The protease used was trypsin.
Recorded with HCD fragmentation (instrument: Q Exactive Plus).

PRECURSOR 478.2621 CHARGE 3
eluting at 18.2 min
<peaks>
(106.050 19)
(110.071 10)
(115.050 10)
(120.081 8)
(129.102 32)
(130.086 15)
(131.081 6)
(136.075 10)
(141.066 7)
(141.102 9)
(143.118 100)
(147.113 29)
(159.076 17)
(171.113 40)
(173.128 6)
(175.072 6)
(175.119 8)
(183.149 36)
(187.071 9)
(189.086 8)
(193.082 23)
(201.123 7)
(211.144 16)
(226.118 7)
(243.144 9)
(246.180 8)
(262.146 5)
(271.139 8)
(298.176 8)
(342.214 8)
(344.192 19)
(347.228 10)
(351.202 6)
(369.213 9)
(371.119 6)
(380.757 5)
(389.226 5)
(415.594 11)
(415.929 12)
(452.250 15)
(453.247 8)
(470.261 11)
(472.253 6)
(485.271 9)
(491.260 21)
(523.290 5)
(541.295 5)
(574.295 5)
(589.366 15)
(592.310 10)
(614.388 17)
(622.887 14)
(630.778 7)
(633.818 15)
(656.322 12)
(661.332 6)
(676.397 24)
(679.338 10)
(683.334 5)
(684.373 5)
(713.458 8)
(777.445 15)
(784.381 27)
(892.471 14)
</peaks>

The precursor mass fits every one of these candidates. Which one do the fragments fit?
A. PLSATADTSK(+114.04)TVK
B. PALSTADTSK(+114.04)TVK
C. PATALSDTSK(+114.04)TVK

A = PLSATADTSK(+114.04)TVK.

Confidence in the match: 90%
Fragment assignments: a2 = 183.149, y1-H2O = 129.102, y1 = 147.113, y5 = 676.397, b2 = 211.144, b5-H2O = 452.250, y6 = 777.445, y4 = 589.366, y1-NH3 = 130.086, y7 = 892.471, b7 = 656.322, b5 = 470.261, y3 = 347.228, b4 = 369.213, b3 = 298.176, y2 = 246.180, prec-H2O³⁺ = 472.253, b4-H2O = 351.202, b6-H2O = 523.290, b6 = 541.295, y6²⁺ = 389.226